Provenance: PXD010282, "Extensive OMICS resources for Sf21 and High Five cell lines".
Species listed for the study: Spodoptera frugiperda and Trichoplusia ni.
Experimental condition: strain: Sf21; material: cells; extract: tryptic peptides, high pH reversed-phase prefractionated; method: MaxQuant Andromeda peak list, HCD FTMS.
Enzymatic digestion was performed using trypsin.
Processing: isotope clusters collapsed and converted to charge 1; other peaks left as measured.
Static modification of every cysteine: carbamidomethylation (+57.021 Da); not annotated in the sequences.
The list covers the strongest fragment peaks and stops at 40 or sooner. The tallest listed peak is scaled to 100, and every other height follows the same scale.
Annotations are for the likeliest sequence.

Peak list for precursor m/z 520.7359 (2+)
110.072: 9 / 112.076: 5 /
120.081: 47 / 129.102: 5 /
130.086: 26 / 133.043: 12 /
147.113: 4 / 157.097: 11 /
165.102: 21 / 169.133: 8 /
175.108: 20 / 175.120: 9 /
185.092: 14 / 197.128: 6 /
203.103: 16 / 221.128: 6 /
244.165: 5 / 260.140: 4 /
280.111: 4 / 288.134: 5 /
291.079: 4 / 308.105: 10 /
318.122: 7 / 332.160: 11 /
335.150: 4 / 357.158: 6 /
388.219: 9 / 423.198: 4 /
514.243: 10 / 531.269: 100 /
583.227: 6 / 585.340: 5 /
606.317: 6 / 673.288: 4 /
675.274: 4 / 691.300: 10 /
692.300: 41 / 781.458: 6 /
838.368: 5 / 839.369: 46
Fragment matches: {"y4+": 531.269, "imm. F": 120.081, "a2+": 175.108, "b2+": 203.103, "b2-H2O+": 185.092, "imm. C(cam)": 133.043, "b3-H2O+": 332.160, "y5+": 691.300, "y4-NH3+": 514.243, "int(FC)": 308.105, "y1+": 175.120, "int(PV-CO)": 169.133, "y2-NH3+": 318.122, "int(CPV)": 357.158, "int(PV)": 197.128, "y6+": 838.368, "y2+": 335.150, "int(FC-CO)": 280.111}
Likeliest peptide: TTFCPVCR
Certainty: 0.99
Alternatives: none
PTMs: only the fixed ones
Calculated mass: 1039.4579 Da
Backbone bonds with an ion: 5 of 7
Observed mass: 1039.457 Da